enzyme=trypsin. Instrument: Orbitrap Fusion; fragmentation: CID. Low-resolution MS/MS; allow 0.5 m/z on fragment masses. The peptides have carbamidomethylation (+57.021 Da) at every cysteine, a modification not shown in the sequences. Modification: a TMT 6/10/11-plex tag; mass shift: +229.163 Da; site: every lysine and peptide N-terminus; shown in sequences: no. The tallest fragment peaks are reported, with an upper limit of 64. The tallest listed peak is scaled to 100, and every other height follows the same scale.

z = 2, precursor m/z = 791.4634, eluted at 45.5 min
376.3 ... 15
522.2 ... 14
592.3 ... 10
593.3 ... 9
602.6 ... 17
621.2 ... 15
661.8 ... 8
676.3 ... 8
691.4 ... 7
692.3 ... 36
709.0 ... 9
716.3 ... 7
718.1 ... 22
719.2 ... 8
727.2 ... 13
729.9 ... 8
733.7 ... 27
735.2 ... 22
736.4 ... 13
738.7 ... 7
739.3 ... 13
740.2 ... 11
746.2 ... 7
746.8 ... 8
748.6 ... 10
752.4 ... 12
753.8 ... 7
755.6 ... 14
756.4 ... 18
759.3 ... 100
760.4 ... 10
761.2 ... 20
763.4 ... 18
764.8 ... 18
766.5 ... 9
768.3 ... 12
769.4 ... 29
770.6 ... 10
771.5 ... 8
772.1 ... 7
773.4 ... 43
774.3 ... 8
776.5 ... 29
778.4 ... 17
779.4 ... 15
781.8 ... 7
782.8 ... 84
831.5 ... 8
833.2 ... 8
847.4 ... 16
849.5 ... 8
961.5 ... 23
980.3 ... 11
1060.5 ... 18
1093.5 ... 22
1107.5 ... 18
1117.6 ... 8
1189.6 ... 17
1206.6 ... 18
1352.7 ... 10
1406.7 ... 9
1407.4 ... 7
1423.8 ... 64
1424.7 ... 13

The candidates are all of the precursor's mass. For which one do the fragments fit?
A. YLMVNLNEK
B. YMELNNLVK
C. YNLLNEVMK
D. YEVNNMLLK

Answer: D (YEVNNMLLK). Matching b and y ions: 4 for A, 5 for B, 7 for C and 14 for D.

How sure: confident
Peak annotations: 376.3 (y1) | 602.6 (y3) | 847.4 (y5) | 961.5 (y6) | 1060.5 (y7) | 1189.6 (y8) | 522.2 (b2) | 621.2 (b3) | 735.2 (b4) | 849.5 (b5) | 980.3 (b6) | 1093.5 (b7) | 1206.6 (b8) | 716.3 (y4-NH3) | 831.5 (b5-H2O) | 782.8 (precursor-H2O^2)